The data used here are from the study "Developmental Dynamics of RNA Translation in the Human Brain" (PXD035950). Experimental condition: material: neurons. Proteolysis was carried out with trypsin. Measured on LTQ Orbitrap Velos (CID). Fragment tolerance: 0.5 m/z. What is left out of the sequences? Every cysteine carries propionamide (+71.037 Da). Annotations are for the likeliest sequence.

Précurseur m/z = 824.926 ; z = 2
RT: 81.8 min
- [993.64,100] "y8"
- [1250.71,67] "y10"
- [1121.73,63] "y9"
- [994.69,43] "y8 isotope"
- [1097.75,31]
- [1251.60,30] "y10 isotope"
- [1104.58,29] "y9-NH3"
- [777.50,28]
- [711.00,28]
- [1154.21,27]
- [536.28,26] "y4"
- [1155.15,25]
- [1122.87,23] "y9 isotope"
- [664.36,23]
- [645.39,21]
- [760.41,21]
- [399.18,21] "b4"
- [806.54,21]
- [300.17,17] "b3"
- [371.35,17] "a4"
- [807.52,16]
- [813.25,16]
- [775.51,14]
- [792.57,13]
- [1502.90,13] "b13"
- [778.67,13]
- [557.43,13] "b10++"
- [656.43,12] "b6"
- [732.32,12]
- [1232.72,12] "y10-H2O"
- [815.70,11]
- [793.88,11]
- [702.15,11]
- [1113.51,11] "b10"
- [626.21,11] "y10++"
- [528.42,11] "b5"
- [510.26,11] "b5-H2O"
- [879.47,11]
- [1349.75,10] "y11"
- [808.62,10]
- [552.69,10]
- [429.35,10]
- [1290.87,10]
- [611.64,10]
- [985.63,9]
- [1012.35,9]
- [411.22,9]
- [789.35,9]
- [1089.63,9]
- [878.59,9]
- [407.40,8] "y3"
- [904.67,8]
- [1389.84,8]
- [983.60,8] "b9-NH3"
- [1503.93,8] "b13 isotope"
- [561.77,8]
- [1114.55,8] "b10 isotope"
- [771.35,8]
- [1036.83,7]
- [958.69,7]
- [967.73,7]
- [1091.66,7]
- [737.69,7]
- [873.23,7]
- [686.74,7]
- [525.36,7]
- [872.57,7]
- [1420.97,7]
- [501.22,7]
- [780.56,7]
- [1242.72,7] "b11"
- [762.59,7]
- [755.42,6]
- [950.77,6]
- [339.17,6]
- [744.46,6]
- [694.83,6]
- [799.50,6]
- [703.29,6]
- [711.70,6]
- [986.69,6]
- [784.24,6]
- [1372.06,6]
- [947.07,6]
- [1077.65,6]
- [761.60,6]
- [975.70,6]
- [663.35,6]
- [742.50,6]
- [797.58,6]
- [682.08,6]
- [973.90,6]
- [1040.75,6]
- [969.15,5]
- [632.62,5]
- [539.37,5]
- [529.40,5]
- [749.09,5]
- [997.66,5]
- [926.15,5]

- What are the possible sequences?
  GELVEKTKDLEEMK (fairly high, 95%); GELVEKTDKLEEMK (very low, 5%)

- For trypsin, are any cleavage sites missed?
  The sequence shows 2: after K6 and K8.

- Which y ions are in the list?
  y3, y4, y8, y9, y10 and y11.

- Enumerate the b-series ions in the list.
  b3, b4, b5, b6, b10, b11 and b13.